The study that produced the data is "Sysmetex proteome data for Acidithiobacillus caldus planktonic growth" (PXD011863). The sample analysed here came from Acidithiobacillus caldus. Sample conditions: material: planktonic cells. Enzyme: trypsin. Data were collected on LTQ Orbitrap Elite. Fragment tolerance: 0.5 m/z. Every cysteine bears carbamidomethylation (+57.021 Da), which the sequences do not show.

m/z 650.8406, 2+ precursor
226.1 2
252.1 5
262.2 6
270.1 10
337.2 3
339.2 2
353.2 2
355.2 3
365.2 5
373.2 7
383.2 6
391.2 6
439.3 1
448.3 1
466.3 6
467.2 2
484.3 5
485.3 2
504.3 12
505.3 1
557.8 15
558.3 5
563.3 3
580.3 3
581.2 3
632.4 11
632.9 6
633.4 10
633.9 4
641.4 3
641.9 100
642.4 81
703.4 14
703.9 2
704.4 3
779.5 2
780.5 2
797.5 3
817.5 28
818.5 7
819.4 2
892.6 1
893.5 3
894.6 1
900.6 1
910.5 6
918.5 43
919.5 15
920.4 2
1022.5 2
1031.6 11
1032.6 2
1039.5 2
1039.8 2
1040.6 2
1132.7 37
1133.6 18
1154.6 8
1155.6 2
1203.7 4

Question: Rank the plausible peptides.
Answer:
  PATLTNAQLEDK, probability 99%

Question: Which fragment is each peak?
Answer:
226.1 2 unknown
252.1 5 b3-H2O
262.2 6 y2
270.1 10 b3
337.2 3 unknown
339.2 2 unknown
353.2 2 unknown
355.2 3 a4
365.2 5 b4-H2O
373.2 7 y3-H2O
383.2 6 b4
391.2 6 y3
439.3 1 unknown
448.3 1 unknown
466.3 6 b5-H2O
467.2 2 b5-H2O isotope
484.3 5 b5
485.3 2 b5 isotope
504.3 12 y4
505.3 1 y4 isotope
557.8 15 y10-H2O++
558.3 5 unknown
563.3 3 unknown
580.3 3 b6-H2O
581.2 3 unknown
632.4 11 y5
632.9 6 unknown
633.4 10 unknown
633.9 4 unknown
641.4 3 a7
641.9 100 prec-H2O++
642.4 81 unknown
703.4 14 y6
703.9 2 unknown
704.4 3 unknown
779.5 2 b8-H2O
780.5 2 unknown
797.5 3 b8
817.5 28 y7
818.5 7 y7 isotope
819.4 2 unknown
892.6 1 unknown
893.5 3 b9-NH3
894.6 1 b9-NH3 isotope
900.6 1 unknown
910.5 6 b9
918.5 43 y8
919.5 15 y8 isotope
920.4 2 unknown
1022.5 2 b10-NH3
1031.6 11 y9
1032.6 2 y9 isotope
1039.5 2 b10
1039.8 2 unknown
1040.6 2 unknown
1132.7 37 y10
1133.6 18 y10 isotope
1154.6 8 b11
1155.6 2 b11 isotope
1203.7 4 y11

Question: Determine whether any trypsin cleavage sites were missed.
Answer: No missed sites.

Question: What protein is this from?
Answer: Thiol peroxidase (tpx, A0A1E7YY68), residues 25 to 36.

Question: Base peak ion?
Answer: The peak at m/z 641.9 is assigned to prec-H2O++, which represents the whole peptide after loss of water.

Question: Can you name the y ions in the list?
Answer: y2, y3, y4, y5, y6, y7, y8, y9, y10 and y11.